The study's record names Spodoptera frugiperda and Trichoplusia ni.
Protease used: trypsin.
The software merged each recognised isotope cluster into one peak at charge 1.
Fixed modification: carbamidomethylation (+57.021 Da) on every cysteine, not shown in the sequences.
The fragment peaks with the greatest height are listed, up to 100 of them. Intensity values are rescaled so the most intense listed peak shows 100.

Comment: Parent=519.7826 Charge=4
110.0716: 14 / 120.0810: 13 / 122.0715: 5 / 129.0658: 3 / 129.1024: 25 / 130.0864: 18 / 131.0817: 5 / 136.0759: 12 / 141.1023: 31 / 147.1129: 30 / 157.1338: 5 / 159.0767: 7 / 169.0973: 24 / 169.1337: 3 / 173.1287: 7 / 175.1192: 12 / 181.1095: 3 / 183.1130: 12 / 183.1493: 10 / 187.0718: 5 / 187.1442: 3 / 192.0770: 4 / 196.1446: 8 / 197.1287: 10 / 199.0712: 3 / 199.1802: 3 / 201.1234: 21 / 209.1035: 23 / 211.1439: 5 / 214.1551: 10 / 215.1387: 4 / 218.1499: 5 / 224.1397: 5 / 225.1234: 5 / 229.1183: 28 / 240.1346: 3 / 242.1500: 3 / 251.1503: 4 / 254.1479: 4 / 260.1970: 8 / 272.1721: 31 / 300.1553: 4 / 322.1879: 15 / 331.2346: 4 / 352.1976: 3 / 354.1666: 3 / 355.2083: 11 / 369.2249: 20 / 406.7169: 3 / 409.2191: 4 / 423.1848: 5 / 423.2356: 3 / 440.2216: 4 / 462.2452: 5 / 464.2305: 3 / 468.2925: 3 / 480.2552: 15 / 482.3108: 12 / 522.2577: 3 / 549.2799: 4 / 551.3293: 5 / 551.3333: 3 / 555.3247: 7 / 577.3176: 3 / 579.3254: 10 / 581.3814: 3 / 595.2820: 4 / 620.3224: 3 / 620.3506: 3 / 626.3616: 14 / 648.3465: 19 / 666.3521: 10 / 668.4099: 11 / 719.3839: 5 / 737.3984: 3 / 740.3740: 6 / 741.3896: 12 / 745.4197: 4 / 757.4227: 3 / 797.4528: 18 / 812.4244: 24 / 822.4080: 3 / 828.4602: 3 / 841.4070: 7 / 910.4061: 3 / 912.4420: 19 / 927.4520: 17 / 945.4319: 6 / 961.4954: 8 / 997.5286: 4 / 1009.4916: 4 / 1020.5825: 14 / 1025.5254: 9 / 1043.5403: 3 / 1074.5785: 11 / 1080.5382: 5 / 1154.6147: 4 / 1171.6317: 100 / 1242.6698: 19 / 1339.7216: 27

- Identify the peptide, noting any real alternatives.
  AHLTGVSAPAPLTDREEALK, very strong, 99%

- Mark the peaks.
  [(110.0716, "imm H"), (129.1024, "y1-H2O"), (130.0864, "y1-NH3"), (147.1129, "y1"), (181.1095, "a2"), (209.1035, "b2"), (240.1346, "APA internal"), (260.1970, "y2"), (322.1879, "b3"), (331.2346, "y3"), (352.1976, "HLT internal"), (409.2191, "HLTG internal"), (423.2356, "b4"), (462.2452, "b5-H2O"), (480.2552, "b5"), (551.3293, "a6"), (577.3176, "y10-H2O++"), (579.3254, "b6"), (648.3465, "b7-H2O"), (666.3521, "b7"), (719.3839, "b8-H2O"), (737.3984, "b8"), (745.4197, "y6"), (961.4954, "y8"), (1074.5785, "y9"), (1154.6147, "y10-NH3"), (1171.6317, "y10"), (1242.6698, "y11"), (1339.7216, "y12")]

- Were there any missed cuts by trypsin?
  Yes, 1; the enzyme did not cut after R15.

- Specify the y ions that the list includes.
  y1, y2, y3, y6, y8, y9, y10, y11 and y12.